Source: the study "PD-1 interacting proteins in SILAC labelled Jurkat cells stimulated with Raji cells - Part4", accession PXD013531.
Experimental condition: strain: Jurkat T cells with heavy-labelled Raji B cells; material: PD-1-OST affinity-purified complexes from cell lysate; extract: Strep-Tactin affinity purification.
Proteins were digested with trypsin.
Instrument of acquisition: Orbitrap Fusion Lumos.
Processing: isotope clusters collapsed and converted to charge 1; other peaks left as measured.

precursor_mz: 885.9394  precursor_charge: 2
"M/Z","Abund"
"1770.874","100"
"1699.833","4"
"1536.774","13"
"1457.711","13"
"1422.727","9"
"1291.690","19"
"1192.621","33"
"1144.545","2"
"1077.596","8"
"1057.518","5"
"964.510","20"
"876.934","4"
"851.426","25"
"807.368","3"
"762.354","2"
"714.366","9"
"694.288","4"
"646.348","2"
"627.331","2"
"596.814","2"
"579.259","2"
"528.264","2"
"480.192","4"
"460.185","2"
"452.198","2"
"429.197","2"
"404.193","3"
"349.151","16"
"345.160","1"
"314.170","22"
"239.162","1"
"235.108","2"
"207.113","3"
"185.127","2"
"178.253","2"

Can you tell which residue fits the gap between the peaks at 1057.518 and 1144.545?
Difference 87.027, in line with serine (S) (residue mass 87.032).

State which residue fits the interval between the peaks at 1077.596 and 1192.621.
Observed 115.025, residue mass 115.027, matched to aspartate (D).

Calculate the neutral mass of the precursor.
1769.864 Da. Working: subtract the proton mass 1.00728 from the m/z, then multiply by 2.

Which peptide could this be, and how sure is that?
AYNMVDIIHSVVDER[+10.0083]
Confidence: 0.99

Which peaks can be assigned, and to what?
185.127 is y1+, 314.170 is y2+, 429.197 is y3+, 528.264 is y4+, 627.331 is y5+, 714.366 is y6+, 851.426 is y7+, 964.510 is y8+, 1077.596 is y9+, 1192.621 is y10+, 596.814 is y10++, 1291.690 is y11+, 646.348 is y11++, 1422.727 is y12+, 1536.774 is y13+, 1699.833 is y14+, 235.108 is b2+, 349.151 is b3+, 480.192 is b4+, 579.259 is b5+, 694.288 is b6+, 807.368 is b7+, 1057.518 is b9+, 1144.545 is b10+, 1457.711 is b13+, 207.113 is a2+, 452.198 is a4+, 876.934 is p-H2O++, 1770.874 is p+, 345.160 is internal-NMV, 460.185 is internal-NMVD

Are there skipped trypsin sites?
No site was missed.

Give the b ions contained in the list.
b2, b3, b4, b5, b6, b7, b9, b10 and b13.

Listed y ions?
y1, y2, y3, y4, y5, y6, y7, y8, y9, y10, y11, y12, y13 and y14.